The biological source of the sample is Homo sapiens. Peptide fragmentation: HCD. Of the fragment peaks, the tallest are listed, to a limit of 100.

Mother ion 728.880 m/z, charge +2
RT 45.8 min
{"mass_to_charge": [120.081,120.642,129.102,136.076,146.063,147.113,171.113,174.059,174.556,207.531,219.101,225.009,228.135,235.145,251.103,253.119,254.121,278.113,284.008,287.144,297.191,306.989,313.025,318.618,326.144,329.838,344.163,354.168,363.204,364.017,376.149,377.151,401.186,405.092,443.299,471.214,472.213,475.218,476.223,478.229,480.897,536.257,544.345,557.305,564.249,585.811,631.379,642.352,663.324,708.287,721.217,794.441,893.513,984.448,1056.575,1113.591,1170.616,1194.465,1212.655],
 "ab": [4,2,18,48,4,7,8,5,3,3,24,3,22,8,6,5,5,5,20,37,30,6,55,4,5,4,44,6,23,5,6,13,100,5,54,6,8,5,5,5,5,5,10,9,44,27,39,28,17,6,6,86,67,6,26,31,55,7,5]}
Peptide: [Acetyl]-MLGGYVYSTPAKK
ID confidence: 0.99
Modifications: acetylation on the N-terminus | Molecular formula: C67H105N15O19S | Share of listed intensity explained: 75% | Cleavages seen: 10 of 12 | Organism: Homo sapiens | Measured neutral mass: 1455.745 Da
Explained peaks: 129.102 [y1-H2O], 136.076 [Y immonium], 146.063 [a1], 147.113 [y1], 171.113 [LG internal], 174.059 [b1], 228.135 [LGG internal], 251.103 [YS internal], 278.113 [GGY internal], 287.144 [b2], 297.191 [PAK internal], 344.163 [b3], 401.186 [b4], 443.299 [y4], 536.257 [a5], 544.345 [y5], 557.305 [y10++], 564.249 [b5], 585.811 [y11++], 631.379 [y6], 642.352 [y12++], 663.324 [b6], 794.441 [y7], 893.513 [y8], 1056.575 [y9], 1113.591 [y10], 1170.616 [y11]